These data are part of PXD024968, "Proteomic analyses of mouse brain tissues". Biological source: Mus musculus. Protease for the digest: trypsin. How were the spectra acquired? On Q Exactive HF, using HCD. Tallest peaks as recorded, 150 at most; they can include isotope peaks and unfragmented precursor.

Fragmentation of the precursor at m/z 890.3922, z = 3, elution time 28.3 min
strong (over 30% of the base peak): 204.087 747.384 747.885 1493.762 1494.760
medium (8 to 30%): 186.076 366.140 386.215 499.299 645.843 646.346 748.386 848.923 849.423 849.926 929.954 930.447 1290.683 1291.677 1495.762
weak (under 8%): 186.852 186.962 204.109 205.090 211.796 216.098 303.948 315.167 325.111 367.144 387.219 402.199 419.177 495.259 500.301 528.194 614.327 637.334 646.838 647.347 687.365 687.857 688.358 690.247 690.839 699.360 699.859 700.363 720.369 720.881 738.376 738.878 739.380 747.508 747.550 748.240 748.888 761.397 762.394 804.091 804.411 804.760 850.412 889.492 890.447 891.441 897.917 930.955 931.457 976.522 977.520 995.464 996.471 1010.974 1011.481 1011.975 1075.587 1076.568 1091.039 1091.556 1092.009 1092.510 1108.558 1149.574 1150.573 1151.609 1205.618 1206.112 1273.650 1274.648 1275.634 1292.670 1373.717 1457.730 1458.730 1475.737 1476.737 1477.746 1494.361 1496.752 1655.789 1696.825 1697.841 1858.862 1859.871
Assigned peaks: y3 386.22, y4 499.30, y5 614.33, y6 761.40, y8 976.52, y9 1075.59, b2 216.10, b3 315.17, HexNAc-H2O 186.08, HexNAc 204.09, HexHexNAc 366.14, Hex2HexNAc 528.19, Y0++ 645.84, Y1++ 747.38, Y2++ 848.92, Y3++ 929.95, Y4++ 1010.97, Y5++ 1092.01, Y0 1290.68, Y1 1493.76, Y2 1696.83, HexNAc 13C 205.09, HexHexNAc 13C 367.14, y3 13C 387.22, y4 13C 500.30, Y0++ 13C 646.35, Y1++ 13C 747.89, Y1++ 13C2 748.39, Y1++ 13C3 748.89, y6 13C 762.39, Y2++ 13C 849.42, Y2++ 13C2 849.93, y8 13C 977.52, Y4++ 13C 1011.48, Y4++ 13C2 1011.98, Y5++ 13C 1092.51, Y0 13C 1291.68, Y0 13C2 1292.67, Y1 13C 1494.76, Y1 13C2 1495.76, Y2 13C 1697.84
ID: TN(HexNAc2Hex6)VSKFDLPNR
Match confidence: 90%
Modifications: an N-glycan of composition HexNAc2Hex6 on N2; Calculated mass: 2668.1485 Da; Explained intensity: 82%; Bond coverage: 6 of 10; From protein: Sarcalumenin (Srl, Q7TQ48)